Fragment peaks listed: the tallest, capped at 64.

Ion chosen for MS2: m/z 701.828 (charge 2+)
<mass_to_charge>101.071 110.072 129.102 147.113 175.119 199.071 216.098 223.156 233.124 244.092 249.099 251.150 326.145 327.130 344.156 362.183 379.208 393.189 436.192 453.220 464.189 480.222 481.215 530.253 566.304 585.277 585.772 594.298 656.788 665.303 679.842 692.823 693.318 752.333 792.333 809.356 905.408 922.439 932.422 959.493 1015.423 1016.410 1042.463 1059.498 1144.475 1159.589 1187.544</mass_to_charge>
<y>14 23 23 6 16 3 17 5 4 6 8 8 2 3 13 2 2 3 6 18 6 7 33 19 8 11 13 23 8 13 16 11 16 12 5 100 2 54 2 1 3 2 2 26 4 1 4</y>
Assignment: TNQHLGSGQSSMR
Estimated probability: 0.99
Elemental formula: C54H91N21O21S | Bond coverage: 9 of 12 | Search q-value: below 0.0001 | Source protein: Protein TANC1 (Tanc1, Q0VGY8) | Location: 1533-1545 | Species: Mus musculus | Measured neutral mass: 1401.641 Da | Order not shown by the fragments: T1-N2, G8-Q9, S11-M12
Annotation: 101.071 is immonium Q, 110.072 is immonium H, 175.119 is y1, 199.071 is b2-NH3, 216.098 is b2, 223.156 is int(HL-CO), 251.150 is int(HL), 326.145 is b3-H2O, 327.130 is b3-NH3, 344.156 is b3, 379.208 is int(QHL), 393.189 is y3, 453.220 is a4, 464.189 is b4-NH3, 480.222 is y4, 481.215 is b4, 530.253 is y10++, 566.304 is a5, 585.277 is y11-H2O++, 585.772 is y11-NH3++, 594.298 is b5, 665.303 is y6, 692.823 is precursor-H2O++, 693.318 is precursor-NH3++, 752.333 is y7, 792.333 is y8-NH3, 809.356 is y8, 922.439 is y9, 1042.463 is y10-NH3, 1059.498 is y10

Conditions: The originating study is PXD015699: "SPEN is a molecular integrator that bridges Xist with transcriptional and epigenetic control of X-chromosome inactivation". Species: Mus musculus. Sample details: material: nuclear extract; extract: GFP-trap immunoprecipitate. The digest was prepared with trypsin. MS/MS on Q Exactive HF-X, fragmentation by HCD.